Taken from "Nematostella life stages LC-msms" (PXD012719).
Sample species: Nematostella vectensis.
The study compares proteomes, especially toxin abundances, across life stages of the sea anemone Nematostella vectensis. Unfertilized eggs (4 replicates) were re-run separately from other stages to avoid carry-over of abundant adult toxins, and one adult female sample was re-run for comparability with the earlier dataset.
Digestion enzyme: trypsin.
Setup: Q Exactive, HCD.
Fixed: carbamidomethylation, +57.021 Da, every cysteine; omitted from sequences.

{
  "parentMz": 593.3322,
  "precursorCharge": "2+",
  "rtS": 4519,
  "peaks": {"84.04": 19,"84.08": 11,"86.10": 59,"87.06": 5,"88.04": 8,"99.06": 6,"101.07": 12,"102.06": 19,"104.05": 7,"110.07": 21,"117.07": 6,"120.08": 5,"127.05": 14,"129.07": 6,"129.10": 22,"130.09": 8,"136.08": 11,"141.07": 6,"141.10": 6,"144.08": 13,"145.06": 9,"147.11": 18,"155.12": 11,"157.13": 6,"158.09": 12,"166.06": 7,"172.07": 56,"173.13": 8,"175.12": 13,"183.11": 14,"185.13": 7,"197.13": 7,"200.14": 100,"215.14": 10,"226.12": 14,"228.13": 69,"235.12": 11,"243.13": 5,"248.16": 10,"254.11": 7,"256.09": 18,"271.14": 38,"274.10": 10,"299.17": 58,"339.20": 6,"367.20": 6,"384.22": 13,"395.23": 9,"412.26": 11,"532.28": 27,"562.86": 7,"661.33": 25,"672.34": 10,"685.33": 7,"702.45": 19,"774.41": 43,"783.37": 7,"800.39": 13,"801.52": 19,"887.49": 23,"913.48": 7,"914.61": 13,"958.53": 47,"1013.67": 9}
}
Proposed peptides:
  NIAILEGSVNR | confident
Molecular formula: C50H88N16O17 | Monoisotopic mass: 1184.6513 Da | Share of listed intensity explained: 56% | Backbone bonds with an ion: 6 of 10 | Protein's organism: Nematostella vectensis | Residues whose order the peaks leave open: N1-I2, G7-N10
Peak labels:
immonium E-18	84.04
immonium L/I	86.10
a1	87.06
immonium E	102.06
internal-GS-28	117.07
internal-GS-18	127.05
internal-GS	145.06
internal-IA-28	157.13
y1-17	158.09
y1	175.12
internal-IA	185.13
a2	200.14
internal-LE-28	215.14
b2	228.13
internal-LE	243.13
internal-EGS-18	256.09
internal-EGS	274.10
b3	299.17
b4-17	395.23
b4	412.26
y5	532.28
y6	661.33
y7	774.41
y8	887.49
y9	958.53